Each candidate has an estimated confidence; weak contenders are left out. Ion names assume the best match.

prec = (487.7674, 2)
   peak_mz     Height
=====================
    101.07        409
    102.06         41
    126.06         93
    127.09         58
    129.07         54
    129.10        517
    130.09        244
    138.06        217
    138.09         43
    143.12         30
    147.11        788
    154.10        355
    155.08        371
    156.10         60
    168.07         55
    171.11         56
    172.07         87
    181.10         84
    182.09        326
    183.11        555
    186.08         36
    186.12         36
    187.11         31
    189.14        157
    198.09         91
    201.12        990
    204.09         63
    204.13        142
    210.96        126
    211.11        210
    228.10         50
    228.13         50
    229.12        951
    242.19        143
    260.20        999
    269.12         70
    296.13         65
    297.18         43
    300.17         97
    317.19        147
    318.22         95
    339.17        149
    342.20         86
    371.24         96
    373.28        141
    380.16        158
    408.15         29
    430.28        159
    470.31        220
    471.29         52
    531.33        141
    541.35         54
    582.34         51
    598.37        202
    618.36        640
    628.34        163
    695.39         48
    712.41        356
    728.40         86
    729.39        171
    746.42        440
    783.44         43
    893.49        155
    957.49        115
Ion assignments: 101.07 immonium Q | 102.06 a1 | 189.14 y1 | 201.12 a2 | 211.11 b2-H2O | 229.12 b2 | 300.17 y2-NH3 | 339.17 b3-H2O | 430.28 y3 | 531.33 y4 | 618.36 y5 | 728.40 y6-H2O | 729.39 y6-NH3 | 746.42 y6
Peptide: EVQSTLQR(me)
Match probability: 90%
Mods: methylation on R8
Calculated monoisotopic mass: 973.5193 Da
Precursor mass error: +1.0 ppm
Matched intensity: 36%
Bond coverage: 5 of 7
Protein match: ATP synthase subunit beta (atpD, P37809)
Location: 369-376
Organism: Bacillus subtilis

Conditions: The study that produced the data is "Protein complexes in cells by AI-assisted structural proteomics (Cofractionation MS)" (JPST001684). The origin of the sample is Bacillus subtilis subsp. subtilis str. 168. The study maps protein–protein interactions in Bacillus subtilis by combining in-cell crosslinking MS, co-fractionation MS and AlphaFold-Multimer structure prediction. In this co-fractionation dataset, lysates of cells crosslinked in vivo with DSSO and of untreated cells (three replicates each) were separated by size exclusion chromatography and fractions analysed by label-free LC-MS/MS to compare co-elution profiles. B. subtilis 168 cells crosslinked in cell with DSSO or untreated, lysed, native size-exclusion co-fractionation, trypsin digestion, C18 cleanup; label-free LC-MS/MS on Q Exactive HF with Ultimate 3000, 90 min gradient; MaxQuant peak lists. Recorded for this sample: strain: 168. For digestion, trypsin was used.